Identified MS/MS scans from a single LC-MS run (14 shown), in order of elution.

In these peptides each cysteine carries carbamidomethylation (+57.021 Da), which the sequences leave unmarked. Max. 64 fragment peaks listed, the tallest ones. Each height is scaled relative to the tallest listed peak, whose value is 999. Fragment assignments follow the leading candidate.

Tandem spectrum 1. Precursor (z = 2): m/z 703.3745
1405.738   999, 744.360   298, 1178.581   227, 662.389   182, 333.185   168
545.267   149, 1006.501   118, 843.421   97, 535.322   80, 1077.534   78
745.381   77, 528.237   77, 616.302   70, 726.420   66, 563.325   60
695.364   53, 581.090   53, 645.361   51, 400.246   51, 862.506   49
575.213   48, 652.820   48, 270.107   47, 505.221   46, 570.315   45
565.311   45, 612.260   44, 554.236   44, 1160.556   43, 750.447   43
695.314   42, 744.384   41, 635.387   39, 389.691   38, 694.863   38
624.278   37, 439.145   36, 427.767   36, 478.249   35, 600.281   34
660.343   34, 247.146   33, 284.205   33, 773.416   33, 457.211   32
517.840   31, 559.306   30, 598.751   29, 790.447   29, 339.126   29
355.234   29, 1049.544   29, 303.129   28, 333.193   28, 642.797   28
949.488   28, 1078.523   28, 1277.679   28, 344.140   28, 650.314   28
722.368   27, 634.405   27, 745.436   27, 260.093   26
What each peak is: y(3)+ (333.185); y(5)+ (545.267); y(6)+ (616.302); y(7)+ (744.360); y(8)+ (843.421); y(9)+ (1006.501); y(10)+ (1077.534); y(11)+ (1178.581); b(5)+ (563.325); b(6)+ (662.389); b(7)+ (790.447); y(5)-NH3+ (528.237); y(11)-H2O+ (1160.556); b(6)-NH3+ (645.361); b(7)-NH3+ (773.416); a(5)+ (535.322); precursor-NH3++ (694.863); precursor+ (1405.738); internal-PDG (270.107); precursor-NH3++ iso1 (695.364)
Sequence: KVTAYVQAPDGTR (prob. 0.99)
Modified residues: none
Molecular formula: C61H100N18O20
Monoisotopic mass: 1404.7361 Da
Intensity explained: 64%

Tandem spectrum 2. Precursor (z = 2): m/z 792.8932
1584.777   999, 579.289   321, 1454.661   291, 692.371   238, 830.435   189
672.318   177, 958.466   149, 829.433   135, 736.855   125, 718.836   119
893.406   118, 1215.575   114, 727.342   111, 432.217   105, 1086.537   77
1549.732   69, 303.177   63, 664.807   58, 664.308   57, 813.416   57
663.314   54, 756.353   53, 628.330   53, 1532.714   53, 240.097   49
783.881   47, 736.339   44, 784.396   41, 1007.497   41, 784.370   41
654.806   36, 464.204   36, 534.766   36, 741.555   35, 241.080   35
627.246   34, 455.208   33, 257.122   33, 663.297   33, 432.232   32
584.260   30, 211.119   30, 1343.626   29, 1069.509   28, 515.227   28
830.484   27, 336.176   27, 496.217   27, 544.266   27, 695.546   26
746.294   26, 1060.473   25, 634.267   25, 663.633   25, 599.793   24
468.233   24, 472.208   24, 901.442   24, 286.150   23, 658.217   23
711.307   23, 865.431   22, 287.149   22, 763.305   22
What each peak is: y(2)+ (303.177); y(3)+ (432.217); y(4)+ (579.289); y(5)+ (692.371); y(6)+ (829.433); y(7)+ (958.466); y(8)+ (1086.537); y(9)+ (1215.575); y(10)+ (1343.626); y(10)++ (672.318); y(11)++ (736.339); b(6)+ (756.353); b(7)+ (893.406); y(2)-NH3+ (286.150); y(8)-NH3+ (1069.509); y(8)-H2O++ (534.766); y(10)-H2O++ (663.314); y(11)-NH3+ (1454.661); y(11)-H2O++ (727.342); precursor-H2O++ (783.881); precursor-NH3++ (784.370); precursor+ (1584.777); internal-QQ (257.122)
Sequence: IQQEQEHLFEQR (prob. 0.99)
Modified residues: none
Molecular formula: C68H105N21O23
Monoisotopic mass: 1583.7692 Da
Intensity explained: 66%

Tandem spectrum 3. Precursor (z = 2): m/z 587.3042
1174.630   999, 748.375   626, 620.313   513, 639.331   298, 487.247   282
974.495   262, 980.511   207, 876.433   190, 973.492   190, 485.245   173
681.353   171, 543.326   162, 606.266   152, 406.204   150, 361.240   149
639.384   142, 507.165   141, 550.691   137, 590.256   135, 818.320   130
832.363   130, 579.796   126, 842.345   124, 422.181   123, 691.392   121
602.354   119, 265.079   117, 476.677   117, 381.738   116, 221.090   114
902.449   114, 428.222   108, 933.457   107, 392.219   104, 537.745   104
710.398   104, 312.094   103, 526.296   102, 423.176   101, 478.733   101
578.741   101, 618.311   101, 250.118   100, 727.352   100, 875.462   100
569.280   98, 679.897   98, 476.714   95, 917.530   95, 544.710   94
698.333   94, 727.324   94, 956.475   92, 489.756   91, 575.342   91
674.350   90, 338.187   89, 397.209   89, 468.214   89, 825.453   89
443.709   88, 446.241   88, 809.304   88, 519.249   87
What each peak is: y(5)+ (620.313); y(6)+ (748.375); y(7)+ (876.433); y(8)+ (973.492); y(8)++ (487.247); y(8)-NH3++ (478.733)
Sequence: LSPQQICTAR (prob. 0.90)
Modified residues: only the fixed ones
Molecular formula: C48H84N16O16S
Monoisotopic mass: 1172.5972 Da
Intensity explained: 20%

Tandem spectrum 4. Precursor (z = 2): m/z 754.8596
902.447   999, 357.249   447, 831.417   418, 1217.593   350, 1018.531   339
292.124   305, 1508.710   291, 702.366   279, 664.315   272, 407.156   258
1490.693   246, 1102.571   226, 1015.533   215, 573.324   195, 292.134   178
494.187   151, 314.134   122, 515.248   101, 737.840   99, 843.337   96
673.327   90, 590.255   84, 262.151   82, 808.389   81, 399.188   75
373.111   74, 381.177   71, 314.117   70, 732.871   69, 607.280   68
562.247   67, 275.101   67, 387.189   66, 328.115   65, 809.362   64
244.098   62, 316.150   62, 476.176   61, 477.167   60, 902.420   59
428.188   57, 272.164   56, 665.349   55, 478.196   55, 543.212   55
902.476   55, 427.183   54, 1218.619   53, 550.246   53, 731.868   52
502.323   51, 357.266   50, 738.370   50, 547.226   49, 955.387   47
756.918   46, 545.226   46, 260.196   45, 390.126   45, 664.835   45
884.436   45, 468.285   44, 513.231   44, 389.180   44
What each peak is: y(2)+ (260.196); y(3)+ (357.249); y(5)+ (573.324); y(6)+ (702.366); y(7)+ (831.417); y(8)+ (902.447); y(9)+ (1015.533); y(10)+ (1102.571); y(11)+ (1217.593); y(12)++ (673.327); b(2)+ (292.134); b(3)+ (407.156); b(4)+ (494.187); b(5)+ (607.280); y(4)-H2O+ (468.285); y(8)-H2O+ (884.436); y(12)-H2O++ (664.315); b(2)-NH3+ (275.101); b(3)-NH3+ (390.126); b(4)-H2O+ (476.176); b(4)-NH3+ (477.167); b(5)-NH3+ (590.255); precursor+ (1508.710); internal-SEP (314.134); internal-DSI (316.150); internal-DSIA (387.189)
Sequence: YQDSIAEESEPIK (prob. 0.99)
Modified residues: none
Molecular formula: C65H101N15O26
Monoisotopic mass: 1507.7042 Da
Intensity explained: 63%

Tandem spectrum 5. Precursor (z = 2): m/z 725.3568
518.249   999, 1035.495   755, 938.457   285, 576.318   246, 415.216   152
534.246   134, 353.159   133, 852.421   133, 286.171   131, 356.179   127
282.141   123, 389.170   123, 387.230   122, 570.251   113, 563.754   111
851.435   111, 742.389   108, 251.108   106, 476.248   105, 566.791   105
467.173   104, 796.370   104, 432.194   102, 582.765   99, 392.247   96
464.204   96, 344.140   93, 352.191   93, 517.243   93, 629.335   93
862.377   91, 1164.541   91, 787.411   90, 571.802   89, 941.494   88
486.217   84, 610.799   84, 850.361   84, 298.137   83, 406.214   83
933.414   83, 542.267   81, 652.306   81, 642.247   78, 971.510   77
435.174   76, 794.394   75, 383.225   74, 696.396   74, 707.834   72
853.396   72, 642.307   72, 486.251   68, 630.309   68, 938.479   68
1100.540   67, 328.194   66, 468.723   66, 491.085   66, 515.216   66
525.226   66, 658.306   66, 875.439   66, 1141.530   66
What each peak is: y(4)+ (406.214); y(6)+ (576.318); y(8)+ (794.394); y(10)+ (938.457); y(11)+ (1035.495); y(11)++ (518.249); y(12)+ (1164.541); y(12)++ (582.765); b(3)+ (286.171); b(4)+ (415.216); y(9)-CH4SO+ (787.411); y(11)-CH4SO++ (486.251); y(12)-CH4SO+ (1100.540)
Sequence: SVVEPSGAM(ox)AVAGMK (prob. 0.90)
Modified residues: oxidation on M9
Molecular formula: C60H104N16O21S2
Monoisotopic mass: 1448.7003 Da
Intensity explained: 40%

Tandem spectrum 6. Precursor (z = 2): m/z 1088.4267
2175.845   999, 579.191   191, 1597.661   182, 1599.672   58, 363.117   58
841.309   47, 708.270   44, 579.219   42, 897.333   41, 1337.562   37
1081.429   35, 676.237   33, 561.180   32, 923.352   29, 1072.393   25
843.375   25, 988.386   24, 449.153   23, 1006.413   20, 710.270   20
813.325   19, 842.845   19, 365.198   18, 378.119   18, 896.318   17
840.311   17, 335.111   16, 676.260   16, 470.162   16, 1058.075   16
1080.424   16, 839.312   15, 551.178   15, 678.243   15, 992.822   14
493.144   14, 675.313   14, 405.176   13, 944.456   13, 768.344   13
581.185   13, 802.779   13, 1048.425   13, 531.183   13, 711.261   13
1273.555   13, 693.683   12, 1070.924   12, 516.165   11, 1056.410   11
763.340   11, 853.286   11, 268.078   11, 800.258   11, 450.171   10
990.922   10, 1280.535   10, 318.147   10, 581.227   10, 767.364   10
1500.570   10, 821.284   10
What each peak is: y(3)+ (450.171); y(4)+ (579.219); y(5)+ (708.270); y(7)+ (923.352); y(10)+ (1280.535); y(11)+ (1337.562); y(14)++ (842.845); b(3)+ (363.117); b(5)+ (579.191); b(6)+ (676.237); b(7)+ (839.312); b(8)+ (896.318); b(14)+ (1597.661); y(11)-CH4SO+ (1273.555); b(5)-H2O+ (561.180); b(7)-H2O+ (821.284); precursor+ (2175.845); internal-PYG (318.147); internal-SPYG (405.176); internal-PYGPIM(ox) (675.313)
Sequence: MACESPYGPIM(ox)SQEECDR (prob. 0.99)
Modified residues: oxidation on M11
Molecular formula: C86H134N24O34S4
Monoisotopic mass: 2174.8377 Da
Intensity explained: 70%

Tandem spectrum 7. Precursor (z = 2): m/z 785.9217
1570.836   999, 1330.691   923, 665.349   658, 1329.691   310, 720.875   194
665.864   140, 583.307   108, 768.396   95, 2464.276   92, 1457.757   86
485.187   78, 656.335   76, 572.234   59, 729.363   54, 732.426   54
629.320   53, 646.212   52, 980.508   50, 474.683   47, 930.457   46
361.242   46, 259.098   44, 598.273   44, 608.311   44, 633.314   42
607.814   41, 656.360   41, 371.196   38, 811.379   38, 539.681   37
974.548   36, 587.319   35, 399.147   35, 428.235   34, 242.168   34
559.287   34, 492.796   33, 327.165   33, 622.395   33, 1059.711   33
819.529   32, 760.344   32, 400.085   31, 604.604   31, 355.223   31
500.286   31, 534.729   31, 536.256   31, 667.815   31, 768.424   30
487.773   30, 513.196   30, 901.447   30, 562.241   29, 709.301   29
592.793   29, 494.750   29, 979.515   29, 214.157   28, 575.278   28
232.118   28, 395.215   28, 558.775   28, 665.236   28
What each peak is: y(3)+ (361.242); y(6)+ (732.426); y(8)+ (974.548); y(8)++ (487.773); y(11)+ (1329.691); y(11)++ (665.349); y(12)+ (1457.757); y(12)++ (729.363); y(10)-H2O++ (607.814); y(10)-NH3++ (608.311); y(11)-H2O++ (656.335); y(12)-NH3++ (720.875); b(6)-NH3+ (709.301); a(2)+ (214.157); precursor+ (1570.836); internal-PEEE (485.187); internal-PEEEL (598.273)
Sequence: IQPEEELKENLTK (prob. 0.90)
Modified residues: none
Molecular formula: C68H115N17O25
Monoisotopic mass: 1569.8250 Da
Intensity explained: 50%

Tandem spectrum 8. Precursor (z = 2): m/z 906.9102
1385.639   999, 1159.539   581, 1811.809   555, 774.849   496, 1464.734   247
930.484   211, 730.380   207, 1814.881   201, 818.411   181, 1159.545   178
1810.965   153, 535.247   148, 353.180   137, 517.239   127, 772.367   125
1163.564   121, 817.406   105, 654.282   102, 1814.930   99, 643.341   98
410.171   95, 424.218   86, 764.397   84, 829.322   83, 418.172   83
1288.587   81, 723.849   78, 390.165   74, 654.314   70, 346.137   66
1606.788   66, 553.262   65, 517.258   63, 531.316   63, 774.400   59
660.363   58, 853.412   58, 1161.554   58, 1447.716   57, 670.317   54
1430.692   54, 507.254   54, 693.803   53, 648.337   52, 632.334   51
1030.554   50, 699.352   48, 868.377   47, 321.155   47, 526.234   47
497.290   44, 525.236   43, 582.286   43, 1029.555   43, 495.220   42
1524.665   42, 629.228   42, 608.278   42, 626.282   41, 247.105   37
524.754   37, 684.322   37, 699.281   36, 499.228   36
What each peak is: y(5)+ (531.316); y(6)+ (660.363); y(7)+ (774.400); y(10)+ (1159.539); y(11)+ (1288.587); y(12)+ (1385.639); y(13)++ (774.849); b(4)+ (525.236); b(5)+ (654.282); y(6)-NH3+ (643.341); y(12)-H2O++ (684.322); b(2)-H2O+ (247.105); b(3)-H2O+ (410.171); a(5)+ (626.282); internal-YPE (390.165)
Sequence: YTYPEPCQNEAEALK (prob. 0.99)
Modified residues: only the fixed ones
Molecular formula: C79H117N19O28S
Monoisotopic mass: 1811.8036 Da
Intensity explained: 38%

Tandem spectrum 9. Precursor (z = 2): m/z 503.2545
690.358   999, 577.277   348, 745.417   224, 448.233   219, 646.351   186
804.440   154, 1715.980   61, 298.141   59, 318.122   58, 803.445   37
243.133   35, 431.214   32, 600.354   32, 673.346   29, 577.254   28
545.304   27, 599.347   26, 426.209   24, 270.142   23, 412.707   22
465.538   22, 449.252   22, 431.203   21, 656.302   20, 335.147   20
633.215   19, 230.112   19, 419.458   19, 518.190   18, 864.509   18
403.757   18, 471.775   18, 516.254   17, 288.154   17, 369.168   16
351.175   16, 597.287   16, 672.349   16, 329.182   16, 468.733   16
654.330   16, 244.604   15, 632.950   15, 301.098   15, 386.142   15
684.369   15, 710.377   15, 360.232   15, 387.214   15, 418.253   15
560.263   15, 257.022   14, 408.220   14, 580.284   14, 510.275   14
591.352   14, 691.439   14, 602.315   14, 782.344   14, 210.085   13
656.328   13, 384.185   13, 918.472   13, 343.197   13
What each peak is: y(2)+ (335.147); y(3)+ (448.233); y(4)+ (577.277); y(5)+ (690.358); y(6)+ (803.445); y(2)-NH3+ (318.122); y(3)-NH3+ (431.203); y(5)-H2O+ (672.349); b(3)-H2O+ (298.141); a(3)+ (288.154); internal-LE (243.133)
Sequence: DSILEICR (prob. 0.99)
Modified residues: only the fixed ones
Molecular formula: C41H72N12O15S
Monoisotopic mass: 1004.4961 Da
Intensity explained: 55%

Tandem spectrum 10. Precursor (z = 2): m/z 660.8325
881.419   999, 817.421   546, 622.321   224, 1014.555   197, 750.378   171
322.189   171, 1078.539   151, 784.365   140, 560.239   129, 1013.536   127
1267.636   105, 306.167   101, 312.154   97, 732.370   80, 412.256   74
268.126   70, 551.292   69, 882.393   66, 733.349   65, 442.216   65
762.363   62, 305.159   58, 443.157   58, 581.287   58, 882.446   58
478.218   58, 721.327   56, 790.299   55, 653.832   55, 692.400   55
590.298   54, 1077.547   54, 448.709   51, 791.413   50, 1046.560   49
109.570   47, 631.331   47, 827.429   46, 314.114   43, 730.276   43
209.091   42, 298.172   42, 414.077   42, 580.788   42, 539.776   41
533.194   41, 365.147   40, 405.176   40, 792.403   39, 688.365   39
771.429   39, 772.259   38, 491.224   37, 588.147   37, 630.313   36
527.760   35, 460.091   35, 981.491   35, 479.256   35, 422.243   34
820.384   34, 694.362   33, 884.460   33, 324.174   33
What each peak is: y(2)+ (322.189); y(6)+ (784.365); y(7)+ (881.419); y(9)+ (1077.547); b(9)+ (884.460); y(2)-NH3+ (305.159); y(7)-CH4SO+ (817.421); y(10)-H2O++ (580.788); y(10)-NH3++ (581.287); b(5)-H2O+ (422.243); internal-PSM(ox)ID (560.239)
Sequence: AATPVPSM(ox)IDFR (prob. 0.90)
Modified residues: oxidation on M8
Molecular formula: C58H93N15O18S
Monoisotopic mass: 1319.6544 Da
Intensity explained: 40%

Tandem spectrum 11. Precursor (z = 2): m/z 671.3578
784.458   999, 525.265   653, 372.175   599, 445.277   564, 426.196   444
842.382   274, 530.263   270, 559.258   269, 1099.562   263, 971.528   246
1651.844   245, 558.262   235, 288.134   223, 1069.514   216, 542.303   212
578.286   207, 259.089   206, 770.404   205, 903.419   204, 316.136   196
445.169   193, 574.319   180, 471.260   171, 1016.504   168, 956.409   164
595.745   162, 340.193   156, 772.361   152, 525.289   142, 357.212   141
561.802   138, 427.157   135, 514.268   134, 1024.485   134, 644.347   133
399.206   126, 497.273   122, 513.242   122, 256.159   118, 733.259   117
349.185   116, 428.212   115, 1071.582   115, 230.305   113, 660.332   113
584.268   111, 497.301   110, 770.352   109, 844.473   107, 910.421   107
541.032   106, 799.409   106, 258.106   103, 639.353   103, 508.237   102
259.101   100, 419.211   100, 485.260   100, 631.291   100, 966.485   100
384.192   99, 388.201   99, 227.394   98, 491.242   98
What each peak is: y(4)+ (445.277); y(5)+ (574.319); y(7)+ (784.458); y(9)+ (1099.562); b(3)+ (372.175); b(4)+ (558.262); y(3)-NH3+ (357.212); a(4)+ (530.263); internal-PEAQ (426.196); internal-EAQV (428.212); internal-EEW (445.169); internal-PEAQV (525.265)
Sequence: IEEWLPEAQVK (prob. 0.98)
Modified residues: none
Molecular formula: C62H96N14O19
Monoisotopic mass: 1340.6976 Da
Intensity explained: 38%

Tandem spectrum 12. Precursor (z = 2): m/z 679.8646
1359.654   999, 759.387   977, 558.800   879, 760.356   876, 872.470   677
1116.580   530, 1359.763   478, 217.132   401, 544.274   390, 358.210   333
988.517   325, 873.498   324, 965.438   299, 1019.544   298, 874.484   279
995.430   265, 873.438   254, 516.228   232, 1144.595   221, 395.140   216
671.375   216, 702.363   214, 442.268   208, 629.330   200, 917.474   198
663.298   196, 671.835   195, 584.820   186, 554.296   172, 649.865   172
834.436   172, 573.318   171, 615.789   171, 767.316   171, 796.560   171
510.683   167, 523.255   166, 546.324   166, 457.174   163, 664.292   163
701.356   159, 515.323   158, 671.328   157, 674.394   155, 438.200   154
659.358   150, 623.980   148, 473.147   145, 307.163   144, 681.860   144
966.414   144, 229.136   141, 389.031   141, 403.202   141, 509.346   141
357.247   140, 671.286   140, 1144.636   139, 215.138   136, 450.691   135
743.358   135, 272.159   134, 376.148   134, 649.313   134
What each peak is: y(3)+ (357.247); y(5)+ (573.318); y(6)+ (702.363); y(7)+ (759.387); y(8)+ (872.470); y(9)+ (1019.544); y(10)+ (1116.580); y(10)++ (558.800); b(8)+ (873.438); a(2)+ (215.138); internal-IPF (358.210); internal-PFLGE (544.274)
Sequence: EIPFLGESEIPK (prob. 0.99)
Modified residues: none
Molecular formula: C63H99N13O20
Monoisotopic mass: 1357.7129 Da
Intensity explained: 31%

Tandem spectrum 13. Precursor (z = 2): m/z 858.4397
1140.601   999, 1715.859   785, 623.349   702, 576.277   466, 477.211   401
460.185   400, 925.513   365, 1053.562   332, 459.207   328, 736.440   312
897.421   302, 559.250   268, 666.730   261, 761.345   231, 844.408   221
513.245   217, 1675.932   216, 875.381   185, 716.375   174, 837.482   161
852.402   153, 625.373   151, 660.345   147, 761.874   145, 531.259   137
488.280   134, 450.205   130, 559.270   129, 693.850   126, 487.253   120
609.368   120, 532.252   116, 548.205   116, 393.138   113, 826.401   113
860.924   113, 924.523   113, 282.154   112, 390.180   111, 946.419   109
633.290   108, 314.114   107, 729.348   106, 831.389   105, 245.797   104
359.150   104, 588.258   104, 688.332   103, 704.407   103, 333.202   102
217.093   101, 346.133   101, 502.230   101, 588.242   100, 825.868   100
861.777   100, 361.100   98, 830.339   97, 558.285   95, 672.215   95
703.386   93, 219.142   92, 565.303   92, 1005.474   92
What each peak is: y(5)+ (623.349); y(6)+ (736.440); y(7)+ (837.482); y(8)+ (924.523); y(9)+ (1053.562); y(10)+ (1140.601); b(5)+ (477.211); b(6)+ (576.277); b(5)-H2O+ (459.207); b(5)-NH3+ (460.185); b(6)-NH3+ (559.250); precursor+ (1715.859); internal-AGNF (390.180)
Sequence: SAGNFVSESTLSTFLR (prob. 0.90)
Modified residues: none
Molecular formula: C75H118N20O26
Monoisotopic mass: 1714.8526 Da
Intensity explained: 44%

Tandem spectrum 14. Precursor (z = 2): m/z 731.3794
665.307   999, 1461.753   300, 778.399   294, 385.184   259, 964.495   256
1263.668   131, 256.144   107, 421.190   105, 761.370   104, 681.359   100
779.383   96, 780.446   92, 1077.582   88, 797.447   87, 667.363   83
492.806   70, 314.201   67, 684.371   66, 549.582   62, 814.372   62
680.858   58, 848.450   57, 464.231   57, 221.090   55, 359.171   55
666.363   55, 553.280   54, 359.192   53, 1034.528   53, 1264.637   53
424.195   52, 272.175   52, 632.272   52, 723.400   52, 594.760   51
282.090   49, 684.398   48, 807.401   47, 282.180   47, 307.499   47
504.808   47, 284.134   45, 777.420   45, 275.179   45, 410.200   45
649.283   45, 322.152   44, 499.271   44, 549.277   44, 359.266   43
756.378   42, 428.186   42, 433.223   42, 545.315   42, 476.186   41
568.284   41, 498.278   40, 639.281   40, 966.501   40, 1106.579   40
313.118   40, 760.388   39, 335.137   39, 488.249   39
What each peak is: y(3)+ (421.190); y(5)+ (665.307); y(6)+ (778.399); y(8)+ (964.495); y(9)+ (1077.582); y(10)+ (1263.668); y(11)++ (680.858); b(3)+ (385.184); b(4)+ (498.278); b(6)+ (684.371); b(7)+ (797.447); y(6)-NH3+ (761.370); b(6)-H2O+ (666.363); precursor+ (1461.753); internal-PFN (359.171)
Sequence: TPWLSVLPFNCK (prob. 0.99)
Modified residues: only the fixed ones
Molecular formula: C69H104N16O17S
Monoisotopic mass: 1460.7486 Da
Intensity explained: 53%

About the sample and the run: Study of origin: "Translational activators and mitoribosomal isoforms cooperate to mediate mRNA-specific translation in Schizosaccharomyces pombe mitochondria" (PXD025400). Biological source: Schizosaccharomyces pombe 927. The sample: material: mitochondria; extract: anti-cMyc immunoprecipitate. The protease here was trypsin. Mass spectrometer: timsTOF Pro.